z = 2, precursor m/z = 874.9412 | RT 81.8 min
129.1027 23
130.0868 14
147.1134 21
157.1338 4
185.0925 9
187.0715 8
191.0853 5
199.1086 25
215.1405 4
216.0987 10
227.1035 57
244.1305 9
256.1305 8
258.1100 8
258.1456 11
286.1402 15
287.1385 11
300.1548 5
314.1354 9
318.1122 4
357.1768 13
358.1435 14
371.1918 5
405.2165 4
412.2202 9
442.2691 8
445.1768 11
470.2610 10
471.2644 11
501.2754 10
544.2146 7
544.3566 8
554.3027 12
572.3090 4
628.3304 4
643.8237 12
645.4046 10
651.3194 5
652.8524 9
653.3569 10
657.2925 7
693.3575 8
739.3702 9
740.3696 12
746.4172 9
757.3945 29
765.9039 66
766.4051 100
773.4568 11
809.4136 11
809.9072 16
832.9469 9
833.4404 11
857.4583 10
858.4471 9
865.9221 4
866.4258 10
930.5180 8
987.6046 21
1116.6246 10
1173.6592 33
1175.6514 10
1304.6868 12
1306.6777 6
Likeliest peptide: MSPEMGELTQTRLQK
Confidence: 0.99
Mods: none | Molecular formula: C72H125N21O25S2 | Calculated monoisotopic mass: 1747.8597 Da | Matched intensity: 54% | Backbone bonds with an ion: 10 of 14 | From protein: 6-phosphofructo-2-kinase/fructose-2,6-bisphosphatase 1 (PFKFB1, P16118) | Protein's organism: Homo sapiens | Measured neutral mass: 1747.868 Da | Residues the ladder does not order: P3-E4, L8-T9, R12-Q14
Peak assignments:
129.1027 23 y1-H2O
130.0868 14 y1-NH3
147.1134 21 y1
157.1338 4 none
185.0925 9 none
187.0715 8 none
191.0853 5 a2
199.1086 25 none
215.1405 4 none
216.0987 10 none
227.1035 57 none
244.1305 9 none
256.1305 8 none
258.1100 8 none
258.1456 11 y2-NH3
286.1402 15 none
287.1385 11 none
300.1548 5 internal-GEL
314.1354 9 internal-SPE
318.1122 4 internal-EMG
357.1768 13 none
358.1435 14 internal-PEM
371.1918 5 none
405.2165 4 none
412.2202 9 none
442.2691 8 none
445.1768 11 b4
470.2610 10 none
471.2644 11 none
501.2754 10 none
544.2146 7 none
544.3566 8 y4
554.3027 12 none
572.3090 4 none
628.3304 4 none
643.8237 12 none
645.4046 10 y5
651.3194 5 none
652.8524 9 y11(2+)
653.3569 10 y11(2+) M+1
657.2925 7 internal-PEMGEL
693.3575 8 none
739.3702 9 none
740.3696 12 none
746.4172 9 none
757.3945 29 y13-NH3(2+)
765.9039 66 y13(2+)
766.4051 100 y13(2+) M+1
773.4568 11 y6
809.4136 11 y14(2+)
809.9072 16 none
832.9469 9 none
833.4404 11 none
857.4583 10 none
858.4471 9 none
865.9221 4 precursor-H2O(2+)
866.4258 10 precursor-NH3(2+)
930.5180 8 none
987.6046 21 y8
1116.6246 10 y9
1173.6592 33 y10
1175.6514 10 none
1304.6868 12 y11
1306.6777 6 none

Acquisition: The sample under study is from Homo sapiens. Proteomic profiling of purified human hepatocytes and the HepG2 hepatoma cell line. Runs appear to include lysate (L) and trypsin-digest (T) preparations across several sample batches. Conditions of this sample: method: Q Exactive, LC-MS/MS. Proteolysis was carried out with trypsin. Frag. method: HCD.